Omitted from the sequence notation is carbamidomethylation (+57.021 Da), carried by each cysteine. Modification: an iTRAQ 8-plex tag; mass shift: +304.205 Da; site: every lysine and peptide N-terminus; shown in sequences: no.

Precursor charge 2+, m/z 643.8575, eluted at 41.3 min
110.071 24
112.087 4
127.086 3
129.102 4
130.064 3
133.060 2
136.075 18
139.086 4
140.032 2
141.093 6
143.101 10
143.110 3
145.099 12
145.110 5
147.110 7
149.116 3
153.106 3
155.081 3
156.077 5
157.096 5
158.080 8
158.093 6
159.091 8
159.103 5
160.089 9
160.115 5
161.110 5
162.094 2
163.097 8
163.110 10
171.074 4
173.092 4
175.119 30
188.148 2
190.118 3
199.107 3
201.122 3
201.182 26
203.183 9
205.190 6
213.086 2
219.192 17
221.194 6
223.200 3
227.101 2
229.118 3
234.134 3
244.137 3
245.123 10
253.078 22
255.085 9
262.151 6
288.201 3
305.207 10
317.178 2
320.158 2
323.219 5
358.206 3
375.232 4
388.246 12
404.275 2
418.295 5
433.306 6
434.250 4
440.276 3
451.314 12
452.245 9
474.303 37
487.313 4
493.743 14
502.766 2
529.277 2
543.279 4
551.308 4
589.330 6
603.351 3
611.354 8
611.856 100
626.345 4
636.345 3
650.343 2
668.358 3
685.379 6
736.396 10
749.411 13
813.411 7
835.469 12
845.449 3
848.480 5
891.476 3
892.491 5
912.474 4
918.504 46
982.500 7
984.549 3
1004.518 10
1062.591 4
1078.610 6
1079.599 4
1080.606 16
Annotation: 175.12 y_1; 262.15 y_2; 375.23 y_3; 474.30 y_4; 589.33 y_5; 736.40 y_6; 835.47 y_7; 452.25 b_1; 551.31 b_2; 813.41 b_4; 912.47 b_5; 158.09 y_1-NH3; 244.14 y_2-H2O; 245.12 y_2-NH3; 358.21 y_3-NH3; 749.41 b_4-CH4SO; 848.48 b_5-CH4SO; 611.86 parent-CH4SO 2+; 112.09 Imm-R-NH3
Rank 1: M[Oxidation]VFDVISR (prob. 99%)
Chemical formula: C50[13C]7H95N14[15N]O16S; Calculated mass: 1285.7007 Da; Matched intensity: 33%; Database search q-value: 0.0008; Order not fixed by the main ion series: none

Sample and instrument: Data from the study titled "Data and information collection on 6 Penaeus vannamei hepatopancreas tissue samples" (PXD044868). The analysed material came from Penaeus vannamei. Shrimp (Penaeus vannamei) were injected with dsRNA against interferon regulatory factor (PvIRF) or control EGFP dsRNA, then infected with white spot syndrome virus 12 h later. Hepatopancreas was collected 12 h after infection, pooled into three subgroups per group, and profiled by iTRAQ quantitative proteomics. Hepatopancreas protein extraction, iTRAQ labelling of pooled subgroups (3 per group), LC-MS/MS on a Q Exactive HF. Sample details: material: hepatopancreas; treatment: white spot syndrome virus infection; time: 12 h post infection. The digesting enzyme was trypsin. Run on Q Exactive HF.